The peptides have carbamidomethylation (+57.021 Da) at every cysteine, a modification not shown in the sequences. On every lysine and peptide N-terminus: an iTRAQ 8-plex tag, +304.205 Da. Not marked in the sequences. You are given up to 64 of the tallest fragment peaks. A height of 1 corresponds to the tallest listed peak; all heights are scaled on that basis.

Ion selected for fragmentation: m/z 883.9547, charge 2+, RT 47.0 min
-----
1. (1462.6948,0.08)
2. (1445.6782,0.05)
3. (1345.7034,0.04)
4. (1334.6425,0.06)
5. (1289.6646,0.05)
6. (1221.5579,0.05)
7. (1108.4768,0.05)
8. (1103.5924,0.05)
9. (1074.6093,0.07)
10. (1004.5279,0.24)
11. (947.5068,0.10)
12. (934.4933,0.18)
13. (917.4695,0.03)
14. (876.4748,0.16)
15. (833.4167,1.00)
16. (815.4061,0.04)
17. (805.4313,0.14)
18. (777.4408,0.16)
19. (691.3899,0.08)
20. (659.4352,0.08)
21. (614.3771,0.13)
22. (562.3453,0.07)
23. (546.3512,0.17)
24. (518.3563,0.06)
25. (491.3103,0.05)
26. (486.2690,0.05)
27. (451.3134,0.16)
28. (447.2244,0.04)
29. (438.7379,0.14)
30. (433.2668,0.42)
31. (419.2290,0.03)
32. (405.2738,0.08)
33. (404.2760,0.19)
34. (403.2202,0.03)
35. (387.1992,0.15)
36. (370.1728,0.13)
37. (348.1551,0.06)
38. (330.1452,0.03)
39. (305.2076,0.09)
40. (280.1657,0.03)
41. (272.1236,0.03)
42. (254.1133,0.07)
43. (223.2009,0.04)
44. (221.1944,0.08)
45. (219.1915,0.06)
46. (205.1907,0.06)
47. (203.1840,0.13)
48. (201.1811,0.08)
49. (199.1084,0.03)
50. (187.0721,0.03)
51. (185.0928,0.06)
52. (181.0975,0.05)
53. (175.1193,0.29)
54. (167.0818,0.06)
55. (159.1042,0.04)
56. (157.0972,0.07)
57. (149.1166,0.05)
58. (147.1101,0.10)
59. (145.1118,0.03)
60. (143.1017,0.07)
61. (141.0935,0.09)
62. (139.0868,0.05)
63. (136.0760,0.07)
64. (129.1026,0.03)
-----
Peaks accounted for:
- 136.08: imm Y
- 157.10: internal-PS-CO
- 167.08: internal-PS-H2O
- 175.12: y1+
- 185.09: internal-PS
- 330.15: internal-PSY-H2O
- 348.16: internal-PSY
- 370.17: y3-NH3+
- 387.20: y3+
- 405.27: a1+
- 433.27: b1+
- 447.22: internal-PSYV
- 486.27: y4+
- 518.36: a2+
- 546.35: b2+
- 659.44: b3+
- 815.41: y7-H2O+
- 833.42: y7+
- 917.47: b5-NH3+
- 934.49: b5+
- 1108.48: y9+
- 1221.56: y10+
- 1334.64: y11+
Plausible peptides:
1. QLICDPSYVPDR (99%)
PTMs: only the fixed ones | Molecular formula: C70[13C]7H123N20[15N]O24S | Theoretical neutral mass: 1765.8976 Da | Precursor error: -1.5 ppm | Intensity explained: 50% | Observed mass: 1765.895 Da

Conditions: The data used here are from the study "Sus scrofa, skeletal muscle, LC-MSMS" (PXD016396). The specimen is from Sus scrofa domesticus. Cleavage enzyme: trypsin. Spectra from Orbitrap Fusion, fragmentation method HCD.